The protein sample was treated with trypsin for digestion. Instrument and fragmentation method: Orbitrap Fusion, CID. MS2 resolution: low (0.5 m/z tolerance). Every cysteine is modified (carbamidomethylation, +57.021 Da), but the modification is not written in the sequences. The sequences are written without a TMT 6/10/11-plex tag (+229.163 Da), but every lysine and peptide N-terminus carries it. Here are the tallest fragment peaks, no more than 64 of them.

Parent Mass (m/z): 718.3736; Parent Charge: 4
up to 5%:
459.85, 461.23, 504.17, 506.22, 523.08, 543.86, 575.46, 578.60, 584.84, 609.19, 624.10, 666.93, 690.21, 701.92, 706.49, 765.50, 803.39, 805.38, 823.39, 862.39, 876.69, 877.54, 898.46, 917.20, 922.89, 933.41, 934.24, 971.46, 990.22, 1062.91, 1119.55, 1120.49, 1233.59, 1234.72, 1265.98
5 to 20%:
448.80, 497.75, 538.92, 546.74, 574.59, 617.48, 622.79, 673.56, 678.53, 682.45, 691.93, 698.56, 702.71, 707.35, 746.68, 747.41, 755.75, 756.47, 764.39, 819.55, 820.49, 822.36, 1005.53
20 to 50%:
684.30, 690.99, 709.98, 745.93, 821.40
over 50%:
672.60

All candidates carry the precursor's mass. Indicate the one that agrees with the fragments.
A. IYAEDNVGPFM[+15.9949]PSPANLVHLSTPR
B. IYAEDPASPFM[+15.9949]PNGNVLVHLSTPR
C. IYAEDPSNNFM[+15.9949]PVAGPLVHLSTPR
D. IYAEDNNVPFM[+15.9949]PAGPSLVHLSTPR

Select C (IYAEDPSNNFM[+15.9949]PVAGPLVHLSTPR). In terms of matched b and y ions, the counts are 8 for A, 10 for B, 24 for C and 12 for D.

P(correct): 99%
Assignments: 448.80 [y13(3+)], 538.92 [y10(2+)], 546.74 [y15(3+)], 574.59 [y11(2+)], 617.48 [b9(2+)], 624.10 [y12(2+)], 672.60 [y13(2+)], 684.30 [y19(3+)], 690.99 [b10(2+)], 706.49 [b4], 745.93 [y14(2+)], 764.39 [b11(2+)], 819.55 [y15(2+)], 821.40 [b5], 822.36 [b5 iso1], 876.69 [y16(2+)], 1005.53 [b7]